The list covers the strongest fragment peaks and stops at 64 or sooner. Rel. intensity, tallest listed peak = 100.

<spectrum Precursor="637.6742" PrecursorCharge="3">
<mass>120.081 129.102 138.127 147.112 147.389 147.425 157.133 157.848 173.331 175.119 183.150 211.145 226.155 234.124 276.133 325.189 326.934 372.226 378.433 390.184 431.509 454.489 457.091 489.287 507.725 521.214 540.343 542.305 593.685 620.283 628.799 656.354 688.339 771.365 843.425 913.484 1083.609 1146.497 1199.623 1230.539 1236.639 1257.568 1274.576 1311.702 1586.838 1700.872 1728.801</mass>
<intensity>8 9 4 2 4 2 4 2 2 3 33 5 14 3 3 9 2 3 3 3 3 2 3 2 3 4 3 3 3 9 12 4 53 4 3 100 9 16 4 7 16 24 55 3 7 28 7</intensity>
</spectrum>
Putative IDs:
* PINFQLDGIPKPNSQSR - 90%
Modifications: none; Theoretical neutral mass: 1910.0010 Da; Share of listed intensity explained: 56%; Cleavages seen: 7 of 16; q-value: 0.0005; Protein: Large ribosomal subunit protein mL44 (LOC113503182, A0A7E5WL14); Protein's organism: Trichoplusia ni; Stretches of unproven order: P1-I2, F4-Q5, L6-D7, G8-I9, P10-K11, P12-S16
Annotated peaks: [(175.12, "y1"), (688.34, "y6"), (913.48, "y8"), (1083.61, "y10"), (542.31, "y10^2+"), (1311.70, "y12"), (656.35, "y12^2+"), (1586.84, "y14"), (1700.87, "y15"), (211.15, "b2"), (325.19, "b3"), (183.15, "a2"), (226.16, "internal PK"), (276.13, "internal FQ"), (120.08, "immonium F")]

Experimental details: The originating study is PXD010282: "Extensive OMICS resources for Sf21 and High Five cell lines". The study's record names Spodoptera frugiperda and Trichoplusia ni. Protein cleavage by trypsin. Fragments with a clear isotope pattern were recalculated as singly charged ions.